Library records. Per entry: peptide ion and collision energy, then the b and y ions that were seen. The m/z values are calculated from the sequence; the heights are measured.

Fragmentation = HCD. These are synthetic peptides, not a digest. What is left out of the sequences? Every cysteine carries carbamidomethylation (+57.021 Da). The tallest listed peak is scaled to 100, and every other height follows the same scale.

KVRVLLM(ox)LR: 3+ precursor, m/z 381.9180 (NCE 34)
• 175.12 → 55.5 y1;
• 242.17 → 1.2 b4++;
• 274.66 → 2.2 y4++;
• 288.20 → 28.9 y2;
• 298.72 → 4.1 b5++;
• 384.27 → 2.5 b3;
• 435.24 → 27.4 y3;
• 458.79 → 16.9 y7++;
• 483.34 → 2.5 b4;
• 508.33 → 100.0 y8++;
• 548.32 → 15.7 y4;
• 596.42 → 7.4 b5;
• 661.41 → 4.4 y5;
• 709.51 → 1.8 b6;
• 760.47 → 3.3 y6

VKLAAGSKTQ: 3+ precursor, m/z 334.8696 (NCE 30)
• 147.08 → 38.3 y1;
• 228.17 → 48.1 b2;
• 232.13 → 17.8 y4++;
• 248.12 → 70.4 y2;
• 341.25 → 9.7 b3;
• 376.22 → 59.5 y3;
• 412.29 → 36.7 b4;
• 452.27 → 14.0 y9++;
• 463.25 → 45.0 y4;
• 520.27 → 100.0 y5;
• 591.31 → 23.4 y6;
• 662.35 → 28.9 y7;
• 775.43 → 14.6 y8

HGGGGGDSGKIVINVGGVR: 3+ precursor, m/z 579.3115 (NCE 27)
• 175.12 → 18.0 y1;
• 195.09 → 16.1 b2;
• 388.23 → 20.1 y4;
• 405.68 → 20.6 b10++;
• 462.22 → 66.1 b11++;
• 487.30 → 11.6 y5;
• 511.75 → 46.9 b12++;
• 527.84 → 8.2 y10++;
• 538.20 → 26.5 b7;
• 568.30 → 24.8 b13++;
• 599.87 → 32.2 y12++;
• 601.34 → 55.7 y6;
• 625.23 → 12.5 b8;
• 674.85 → 7.3 b15++;
• 682.25 → 40.1 b9;
• 714.43 → 79.1 y7;
• 742.91 → 8.5 y16++;
• 771.42 → 34.4 y17++;
• 799.93 → 66.5 y18++;
• 810.35 → 28.2 b10;
• 813.49 → 100.0 y8;
• 926.58 → 46.6 y9

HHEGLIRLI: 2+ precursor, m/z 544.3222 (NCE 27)
• 132.10 → 5.7 y1;
• 275.13 → 50.4 b2;
• 401.29 → 3.4 y3;
• 404.17 → 5.1 b3;
• 422.23 → 5.2 b7++;
• 475.79 → 100.0 y8++;
• 684.48 → 28.8 y6;
• 813.52 → 88.9 y7;
• 950.58 → 29.0 y8

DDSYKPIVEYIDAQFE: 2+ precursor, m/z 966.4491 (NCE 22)
• 148.06 → 14.8 y1;
• 231.06 → 4.2 b2;
• 295.13 → 100.0 y2;
• 318.09 → 11.2 b3;
• 423.19 → 17.8 y3;
• 481.16 → 9.3 b4;
• 494.22 → 8.2 y4;
• 524.25 → 10.4 b9++;
• 605.78 → 32.8 b10++;
• 609.25 → 19.3 y5;
• 662.33 → 19.9 b11++;
• 706.30 → 1.4 b6;
• 719.84 → 35.4 b12++;
• 722.34 → 9.2 y6;
• 755.36 → 20.8 b13++;
• 819.39 → 34.5 b7;
• 885.40 → 10.0 y7;
• 892.92 → 33.2 b15++;
• 918.46 → 41.6 b8;
• 1014.44 → 8.9 y8;
• 1047.50 → 65.1 b9;
• 1113.51 → 3.3 y9;
• 1210.56 → 50.0 b10;
• 1323.65 → 45.6 y11;
• 1438.67 → 27.3 b12;
• 1451.74 → 4.2 y12;
• 1509.71 → 27.3 b13;
• 1637.77 → 39.2 b14

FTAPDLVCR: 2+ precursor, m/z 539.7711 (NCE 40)
• 175.12 → 100.0 y1;
• 249.12 → 12.4 b2;
• 335.15 → 12.5 y2;
• 380.19 → 37.5 y6++;
• 434.22 → 21.2 y3;
• 547.30 → 50.5 y4;
• 662.33 → 44.9 y5;
• 759.38 → 66.7 y6;
• 830.42 → 28.2 y7;
• 931.47 → 14.6 y8

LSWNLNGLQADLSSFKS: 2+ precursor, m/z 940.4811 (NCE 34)
• 201.12 → 33.5 b2;
• 234.14 → 97.7 y2;
• 381.21 → 48.0 y3;
• 387.20 → 17.7 b3;
• 468.25 → 64.3 y4;
• 501.25 → 82.4 b4;
• 555.28 → 91.6 y5;
• 614.33 → 38.4 b5;
• 668.36 → 62.7 y6;
• 690.36 → 1.5 y13++;
• 728.37 → 7.0 b6;
• 783.39 → 45.5 y7;
• 785.39 → 7.1 b7;
• 854.43 → 55.6 y8;
• 898.48 → 3.7 b8;
• 982.48 → 53.2 y9;
• 1026.54 → 2.0 b9;
• 1095.57 → 20.5 y10;
• 1152.59 → 80.1 y11;
• 1212.60 → 3.2 b11;
• 1266.63 → 100.0 y12;
• 1379.72 → 40.1 y13;
• 1493.76 → 30.0 y14;
• 1679.84 → 2.8 y15

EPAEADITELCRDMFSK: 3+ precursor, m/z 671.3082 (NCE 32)
• 147.11 → 17.9 y1;
• 227.10 → 1.2 b2;
• 234.14 → 24.6 y2;
• 298.14 → 3.1 b3;
• 381.21 → 7.5 y3;
• 512.25 → 13.8 y4;
• 528.75 → 5.6 y8++;
• 593.27 → 8.0 y9++;
• 627.28 → 1.3 y5;
• 643.80 → 38.3 y10++;
• 700.34 → 39.7 y11++;
• 757.85 → 58.2 y12++;
• 783.38 → 2.7 y6;
• 793.37 → 100.0 y13++;
• 857.89 → 27.2 y14++;
• 893.41 → 38.6 y15++;
• 943.41 → 8.7 y7;
• 1056.50 → 9.6 y8;
• 1185.54 → 8.1 y9;
• 1286.59 → 13.6 y10